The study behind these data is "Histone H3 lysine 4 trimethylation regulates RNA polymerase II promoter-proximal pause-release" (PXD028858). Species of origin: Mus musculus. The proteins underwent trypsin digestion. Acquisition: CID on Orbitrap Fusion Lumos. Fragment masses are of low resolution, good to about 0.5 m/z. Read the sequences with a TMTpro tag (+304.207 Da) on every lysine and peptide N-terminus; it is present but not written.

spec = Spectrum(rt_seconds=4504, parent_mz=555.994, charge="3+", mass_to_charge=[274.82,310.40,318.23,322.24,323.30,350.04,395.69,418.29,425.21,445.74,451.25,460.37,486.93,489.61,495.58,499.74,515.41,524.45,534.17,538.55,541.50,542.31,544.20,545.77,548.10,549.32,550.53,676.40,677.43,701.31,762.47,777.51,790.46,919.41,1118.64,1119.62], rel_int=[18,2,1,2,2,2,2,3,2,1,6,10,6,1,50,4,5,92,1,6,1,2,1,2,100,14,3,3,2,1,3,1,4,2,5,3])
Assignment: LSGDLEAGAPK
Confidence: 0.99
PTMs: only the fixed ones | Elemental formula: C61[13C]14H126N14[15N]4O23 | Share of listed intensity explained: 81% | Bond coverage: 7 of 10 | Species: Mus musculus | Order taken from the database: S2-D4, P10-K11
What each peak is:
548.10	y2
274.82	y2^2+
676.40	y4
495.58	y7^2+
418.29	b1
790.46	b5
919.41	b6
460.37	b6^2+
524.45	b8^2+
1118.64	b9
515.41	b8-H2O^2+
1119.62	b9 isotope